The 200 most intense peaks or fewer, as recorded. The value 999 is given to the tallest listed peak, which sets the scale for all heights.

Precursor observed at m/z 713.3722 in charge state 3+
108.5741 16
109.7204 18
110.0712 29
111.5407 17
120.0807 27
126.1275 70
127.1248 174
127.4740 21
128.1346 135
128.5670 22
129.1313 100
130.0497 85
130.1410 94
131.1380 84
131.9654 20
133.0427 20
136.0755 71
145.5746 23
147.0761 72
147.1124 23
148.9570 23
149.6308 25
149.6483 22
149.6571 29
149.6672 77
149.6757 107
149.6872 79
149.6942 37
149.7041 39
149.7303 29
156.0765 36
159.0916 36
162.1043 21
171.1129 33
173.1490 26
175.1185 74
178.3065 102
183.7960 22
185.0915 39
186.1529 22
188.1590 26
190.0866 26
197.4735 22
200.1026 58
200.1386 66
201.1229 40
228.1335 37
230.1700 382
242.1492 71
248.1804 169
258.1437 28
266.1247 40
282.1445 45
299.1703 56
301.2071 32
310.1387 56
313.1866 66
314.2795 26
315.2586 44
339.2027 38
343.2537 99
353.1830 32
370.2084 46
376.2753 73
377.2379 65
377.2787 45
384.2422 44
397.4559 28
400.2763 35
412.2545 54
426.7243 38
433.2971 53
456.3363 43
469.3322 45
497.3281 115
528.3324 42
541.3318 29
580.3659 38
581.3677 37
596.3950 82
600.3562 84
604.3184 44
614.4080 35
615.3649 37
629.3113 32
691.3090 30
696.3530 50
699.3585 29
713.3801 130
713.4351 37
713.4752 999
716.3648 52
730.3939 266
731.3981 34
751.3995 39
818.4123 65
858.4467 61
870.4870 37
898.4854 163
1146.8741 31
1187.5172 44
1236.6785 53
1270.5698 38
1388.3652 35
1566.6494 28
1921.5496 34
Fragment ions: 147.0761 -> y1 +Q, 310.1387 -> y2 +Y, 343.2537 -> b1 +(tmt)-L, 400.2763 -> b2 +G, 528.3324 -> b3 +Q, 615.3649 -> b4 +S, 730.3939 -> b5 +D, 898.4854 -> b7 +PA, 1236.6785 -> b10 +PLQ, 751.3995 -> b12²⁺ +HQ, 858.4467 -> b14²⁺ +VD, 696.3530 -> y12-NH3²⁺, 315.2586 -> a1, 870.4870 -> a7, 339.2027 -> PLQ internal, 604.3184 -> PLQHQ internal, 110.0712 -> immonium H, 136.0755 -> immonium Y, 230.1700 -> tag ion, 126.1275 -> reporter ion, 127.1248 -> reporter ion, 128.1346 -> reporter ion, 129.1313 -> reporter ion, 130.1410 -> reporter ion, 131.1380 -> reporter ion, 731.3981 -> b5+i
Matches:
- (tmt)-LGQSDPAPLQHQVDIYQ, probability 0.99
Modified residues: a TMT 6/10/11-plex tag on the N-terminus | Theoretical neutral mass: 2137.1007 Da | Bonds covered: 11 of 16 | Precursor neutral mass: 2137.095 Da | Termini: one end was not made by the enzyme | Order not fixed by the main ion series: P6-A7, P8-Q10, H11-Q12, V13-D14

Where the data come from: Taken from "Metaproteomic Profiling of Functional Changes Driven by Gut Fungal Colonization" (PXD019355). This sample is of Mus musculus origin. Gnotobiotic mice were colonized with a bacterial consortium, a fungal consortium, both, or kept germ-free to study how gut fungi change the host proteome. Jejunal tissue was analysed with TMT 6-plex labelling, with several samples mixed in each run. Sample conditions: material: jejunal tissue. The peptides come from proteins digested with trypsin. Instrument used: Orbitrap Fusion Lumos. Fragmentation used: HCD.